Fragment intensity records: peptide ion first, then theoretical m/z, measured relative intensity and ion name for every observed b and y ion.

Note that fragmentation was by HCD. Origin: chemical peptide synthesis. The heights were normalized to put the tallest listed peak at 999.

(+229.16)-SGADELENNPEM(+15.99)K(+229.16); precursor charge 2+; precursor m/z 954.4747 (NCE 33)
317.202 / 230 "b1"
374.224 / 100 "b2"
376.276 / 460 "y1"
445.261 / 180 "b3"
523.311 / 190 "y2"
560.288 / 999 "b4"
652.354 / 20 "y3"
689.330 / 360 "b5"
749.406 / 340 "y4"
802.414 / 240 "b6"
863.449 / 90 "y5"
931.457 / 340 "b7"
977.492 / 110 "y6"
1045.500 / 160 "b8"
1106.535 / 60 "y7"
1159.543 / 330 "b9"
1219.619 / 30 "y8"
1256.596 / 10 "b10"
1348.662 / 70 "y9"
1385.638 / 70 "b11"
1463.689 / 10 "y10"

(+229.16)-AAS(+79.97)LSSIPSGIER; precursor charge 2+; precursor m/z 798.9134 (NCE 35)
175.119 / 999 "y1"
301.207 / 839 "b1"
304.162 / 90 "y2"
372.244 / 569 "b2"
417.246 / 30 "y3"
474.267 / 100 "y4"
561.299 / 70 "y5"
658.352 / 869 "y6"
771.436 / 200 "y7"
858.468 / 230 "y8"
945.500 / 310 "y9"
1058.584 / 310 "y10"
1422.708 / 30 "b12"

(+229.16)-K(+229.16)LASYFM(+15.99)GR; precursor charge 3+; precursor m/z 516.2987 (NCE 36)
175.119 / 320 "y1"
232.140 / 140 "y2"
294.218 / 430 "b1^2"
350.760 / 380 "b2^2"
386.278 / 529 "b3^2"
429.794 / 539 "b4^2"
511.326 / 999 "b5^2"
526.244 / 40 "y4"
584.860 / 849 "b6^2"
587.428 / 50 "b1"
658.378 / 140 "b7^2"
686.889 / 80 "b8^2"
689.308 / 10 "y5"
771.549 / 30 "b3"
776.340 / 90 "y6"
847.377 / 70 "y7"
858.581 / 50 "b4"
960.461 / 50 "y8"
1021.645 / 60 "b5"

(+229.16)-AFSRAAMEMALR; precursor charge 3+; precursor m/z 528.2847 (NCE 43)
175.119 / 999 "y1"
288.203 / 280 "y2"
301.207 / 280 "b1"
346.208 / 130 "b4^2"
359.240 / 90 "y3"
375.685 / 10 "y6^2"
381.727 / 30 "b5^2"
417.245 / 160 "b6^2"
448.276 / 200 "b2"
482.765 / 100 "b7^2"
490.281 / 260 "y4"
524.773 / 20 "y9^2"
535.308 / 100 "b3"
547.287 / 739 "b8^2"
568.289 / 30 "y10^2"
612.807 / 270 "b9^2"
619.323 / 220 "y5"
641.823 / 50 "y11^2"
648.326 / 130 "b10^2"
704.868 / 40 "b11^2"
750.364 / 170 "y6"
821.401 / 140 "y7"
892.438 / 180 "y8"
1093.566 / 50 "b8"
1224.607 / 20 "b9"

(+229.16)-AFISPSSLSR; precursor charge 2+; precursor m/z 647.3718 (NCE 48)
175.119 / 719 "y1"
262.151 / 130 "y2"
301.207 / 999 "b1"
367.196 / 90 "y7^2"
375.235 / 80 "y3"
448.276 / 979 "b2"
462.267 / 60 "y4"
549.299 / 40 "y5"
561.360 / 500 "b3"
646.352 / 200 "y6"
648.392 / 519 "b4"
733.384 / 140 "y7"
832.477 / 70 "b6"
846.468 / 80 "y8"
919.509 / 40 "b7"
993.536 / 50 "y9"